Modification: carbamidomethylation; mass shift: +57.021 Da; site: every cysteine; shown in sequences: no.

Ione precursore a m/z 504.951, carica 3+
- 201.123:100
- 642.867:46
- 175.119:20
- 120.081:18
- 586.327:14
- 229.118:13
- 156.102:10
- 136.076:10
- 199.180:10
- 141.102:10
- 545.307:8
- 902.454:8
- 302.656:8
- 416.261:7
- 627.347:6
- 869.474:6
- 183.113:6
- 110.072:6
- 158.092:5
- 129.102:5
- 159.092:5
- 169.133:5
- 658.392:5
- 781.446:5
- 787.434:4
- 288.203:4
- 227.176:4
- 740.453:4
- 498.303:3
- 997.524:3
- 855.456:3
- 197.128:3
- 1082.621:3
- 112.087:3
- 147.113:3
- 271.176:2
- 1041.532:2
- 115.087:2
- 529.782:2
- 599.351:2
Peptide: DILLRDELEQLR
Confidence in the match: secure
Mods: none
Chemical formula: C65H113N19O22
Monoisotopic mass: 1511.8308 Da
Share of listed intensity explained: 69%
Protein match: NADH cytochrome b5 reductase 3 (EmuJ_000865900, A0A068YCN9)
Position in protein: 242-253
Organism: Echinococcus multilocularis
Neutral mass: 1511.831 Da
Order taken from the database: D1-I2
Matched peaks:
a(2) 201.123
y(10)++ 642.867
y(1) 175.119
y(9)++ 586.327
b(2) 229.118
int IL-CO 199.180
y(4) 545.307
y(7) 902.454
y(3) 416.261
y(1)-NH3 158.092
y(5) 658.392
y(6) 787.434
y(2) 288.203
int IL 227.176
int LLRD 498.303
b(7) 855.456
Imm-R-NH3 112.087
y(2)-NH3 271.176
y(8)-NH3 1041.532
y(8)++ 529.782

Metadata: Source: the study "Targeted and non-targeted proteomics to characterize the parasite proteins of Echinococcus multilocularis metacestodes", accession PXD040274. Sample organism: Echinococcus multilocularis. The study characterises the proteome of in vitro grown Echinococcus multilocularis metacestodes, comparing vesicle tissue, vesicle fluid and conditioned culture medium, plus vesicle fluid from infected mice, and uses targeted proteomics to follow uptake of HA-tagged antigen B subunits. Recorded for this sample: material: metacestode vesicle tissue; method: nanoLC C18, Q Exactive, data-dependent label-free. Protein cleavage by trypsin. Fragmentation by HCD.